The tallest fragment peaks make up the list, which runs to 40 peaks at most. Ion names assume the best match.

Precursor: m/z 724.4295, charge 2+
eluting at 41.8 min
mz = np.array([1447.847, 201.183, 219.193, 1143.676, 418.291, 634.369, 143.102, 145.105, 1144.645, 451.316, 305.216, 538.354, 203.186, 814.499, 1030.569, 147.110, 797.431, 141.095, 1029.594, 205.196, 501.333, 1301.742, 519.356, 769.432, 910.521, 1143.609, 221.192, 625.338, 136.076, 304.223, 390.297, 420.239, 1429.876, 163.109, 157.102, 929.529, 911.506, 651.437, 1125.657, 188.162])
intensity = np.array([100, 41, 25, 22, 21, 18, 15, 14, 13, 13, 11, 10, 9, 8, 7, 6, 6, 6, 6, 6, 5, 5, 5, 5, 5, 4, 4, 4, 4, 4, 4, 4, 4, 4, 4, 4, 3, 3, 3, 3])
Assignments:
ion	m/z
immonium Y	136.076
a1	390.297
b1	418.291
y1	451.316
b2-H2O	501.333
y2	538.354
b3	634.369
y3	651.437
b4	797.431
y4	814.499
b5	910.521
y5-H2O	911.506
y5	929.529
y6	1030.569
Peptide call: (+304.21)-LTDYISK(+304.21) 0.90
Modifications: an iTRAQ 8-plex tag on the N-terminus and an iTRAQ 8-plex tag on K7
Monoisotopic mass: 1446.8544 Da
Precursor error: -6.8 ppm
Intensity explained: 25%
Cleavages seen: 6 of 6
Protein match: PRA1 family protein 3 (ARL6IP5, O75915)
Location: 179-185
Precursor neutral mass: 1446.844 Da

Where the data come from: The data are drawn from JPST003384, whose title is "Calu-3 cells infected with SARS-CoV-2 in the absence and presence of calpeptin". Derived from Homo sapiens. Sample conditions: strain: Calu-3; material: cells. Digestion was done with trypsin. Acquired on TripleTOF 5600.